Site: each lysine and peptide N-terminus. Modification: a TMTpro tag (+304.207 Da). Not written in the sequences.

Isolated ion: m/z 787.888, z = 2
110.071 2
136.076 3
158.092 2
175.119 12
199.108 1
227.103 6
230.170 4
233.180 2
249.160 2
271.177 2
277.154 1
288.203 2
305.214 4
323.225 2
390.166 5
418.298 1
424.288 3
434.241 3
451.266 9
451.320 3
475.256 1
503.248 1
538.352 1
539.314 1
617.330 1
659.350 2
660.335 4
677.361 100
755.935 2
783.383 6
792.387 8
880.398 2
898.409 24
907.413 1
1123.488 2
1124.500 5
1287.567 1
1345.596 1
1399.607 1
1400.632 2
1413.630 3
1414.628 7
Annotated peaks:
175.119  y1
288.203  y2
451.266  y3
677.361  y5
792.387  y6
907.413  y7
1123.488  y9
539.314  b2
783.383  b4
898.409  b5
1124.500  b7
1287.567  b8
158.092  y1-NH3
271.177  y2-NH3
434.241  y3-NH3
659.350  y5-H2O
660.335  y5-NH3
880.398  b5-H2O
424.288  a1
199.108  int(PE-CO)
227.103  int(PE)
249.160  int(YL-CO)
277.154  int(YL)
390.166  int(PEY)
503.248  int(PEYL)
136.076  immonium Y
305.214  tag ion
Top candidate: FSEDDPEYLR (99%)
Molecular formula: C64[13C]7H104N14[15N]2O24 | Bond coverage: 8 of 9 | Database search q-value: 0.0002 | Protein: Beta-adducin (Add2, Q9QYB8) | Residues: 24-33 | Organism: Mus musculus | Order not fixed by the main ion series: P6-E7

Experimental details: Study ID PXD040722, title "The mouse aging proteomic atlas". Species of origin: Mus musculus. Sample conditions: strain: C57BL/6J; genotype: wild type; mixed in run: ages 6, 15, 24 and 30 months. The peptides come from proteins digested with trypsin. Run on Orbitrap Fusion Lumos.